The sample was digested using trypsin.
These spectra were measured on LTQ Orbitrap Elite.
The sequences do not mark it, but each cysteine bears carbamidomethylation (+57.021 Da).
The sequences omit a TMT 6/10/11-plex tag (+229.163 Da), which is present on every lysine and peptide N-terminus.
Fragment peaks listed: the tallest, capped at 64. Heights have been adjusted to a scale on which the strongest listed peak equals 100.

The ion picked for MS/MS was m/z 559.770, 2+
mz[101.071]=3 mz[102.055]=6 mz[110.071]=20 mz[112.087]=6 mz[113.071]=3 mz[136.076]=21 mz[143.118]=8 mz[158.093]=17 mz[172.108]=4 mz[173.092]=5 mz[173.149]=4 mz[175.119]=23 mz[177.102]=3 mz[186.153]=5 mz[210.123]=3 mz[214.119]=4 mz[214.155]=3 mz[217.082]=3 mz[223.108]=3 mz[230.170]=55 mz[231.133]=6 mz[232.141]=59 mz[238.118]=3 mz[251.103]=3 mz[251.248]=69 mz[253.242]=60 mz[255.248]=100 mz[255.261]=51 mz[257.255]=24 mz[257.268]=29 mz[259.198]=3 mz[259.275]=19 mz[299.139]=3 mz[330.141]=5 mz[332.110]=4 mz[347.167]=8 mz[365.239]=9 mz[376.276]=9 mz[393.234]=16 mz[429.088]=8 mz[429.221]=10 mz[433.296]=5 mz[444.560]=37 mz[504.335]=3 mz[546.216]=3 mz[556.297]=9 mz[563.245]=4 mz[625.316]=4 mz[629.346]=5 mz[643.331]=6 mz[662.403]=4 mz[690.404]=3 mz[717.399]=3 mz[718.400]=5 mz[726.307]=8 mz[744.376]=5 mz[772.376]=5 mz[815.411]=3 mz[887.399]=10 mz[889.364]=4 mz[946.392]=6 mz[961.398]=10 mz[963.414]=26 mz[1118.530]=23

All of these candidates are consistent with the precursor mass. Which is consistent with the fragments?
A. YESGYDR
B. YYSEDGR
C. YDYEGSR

B
The b and y ion matches total 4 for A, 10 for B and 3 for C.

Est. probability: 99%
Peak identities:
232.141  y2+
230.170  tag ion
175.119  y1+
1118.530  parent+
136.076  imm. Y
158.093  y1-NH3+
393.234  b1+
887.399  b5+
556.297  b2+
365.239  a1+
726.307  y6+
347.167  y3+
643.331  b3+
112.087  imm. R-NH3
102.055  imm. E
772.376  b4+
744.376  a4+
330.141  y3-NH3+
563.245  y5+
625.316  b3-H2O+
332.110  int(SED)
546.216  y5-NH3+